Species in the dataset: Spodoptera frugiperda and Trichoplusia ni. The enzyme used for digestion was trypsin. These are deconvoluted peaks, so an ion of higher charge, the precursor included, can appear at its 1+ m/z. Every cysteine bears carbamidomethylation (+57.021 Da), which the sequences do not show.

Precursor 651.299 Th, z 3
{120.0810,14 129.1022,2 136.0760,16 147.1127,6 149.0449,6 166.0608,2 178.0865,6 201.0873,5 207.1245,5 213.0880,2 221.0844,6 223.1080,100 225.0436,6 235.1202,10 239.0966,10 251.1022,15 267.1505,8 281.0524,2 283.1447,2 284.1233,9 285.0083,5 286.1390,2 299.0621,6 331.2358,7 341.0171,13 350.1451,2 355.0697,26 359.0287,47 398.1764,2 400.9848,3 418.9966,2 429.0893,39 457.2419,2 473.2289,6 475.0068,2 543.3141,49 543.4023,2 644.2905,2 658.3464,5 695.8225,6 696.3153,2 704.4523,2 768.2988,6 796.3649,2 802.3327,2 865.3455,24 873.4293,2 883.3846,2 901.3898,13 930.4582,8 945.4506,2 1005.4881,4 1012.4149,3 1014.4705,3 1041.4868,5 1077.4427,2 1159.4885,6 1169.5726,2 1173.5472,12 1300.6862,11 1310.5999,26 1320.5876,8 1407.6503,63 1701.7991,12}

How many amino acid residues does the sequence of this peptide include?
17 residues in total.

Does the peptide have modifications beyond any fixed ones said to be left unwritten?
No reportable modification.

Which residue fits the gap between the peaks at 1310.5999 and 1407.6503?
Taking the difference yields 97.0504, in agreement with proline (P), residue mass 97.0528.

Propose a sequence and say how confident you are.
SYFFPHDQGNTDPDALK
Reliability: high, 99%

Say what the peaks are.
120.0810 is immonium F; 129.1022 is y1-H2O; 136.0760 is immonium Y; 147.1127 is y1; 207.1245 is int(PH-CO); 213.0880 is int(DP); 223.1080 is a2; 235.1202 is int(PH); 251.1022 is b2; 284.1233 is int(PDA); 331.2358 is y3; 350.1451 is int(PHD); 398.1764 is b3; 543.3141 is y5; 658.3464 is y6; 695.8225 is y13-NH3 2+; 802.3327 is b14-H2O 2+; 873.4293 is y8; 930.4582 is y9; 1041.4868 is y10-NH3; 1173.5472 is y11; 1310.5999 is y12; 1407.6503 is y13; 1701.7991 is y15

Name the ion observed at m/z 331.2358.
The signal at m/z 331.2358 is annotated y3: the last 3 residues (ALK), charge 1+.

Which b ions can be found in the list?
b2 and b3.

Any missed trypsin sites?
The peptide contains none.

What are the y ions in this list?
y1, y3, y5, y6, y8, y9, y11, y12, y13 and y15.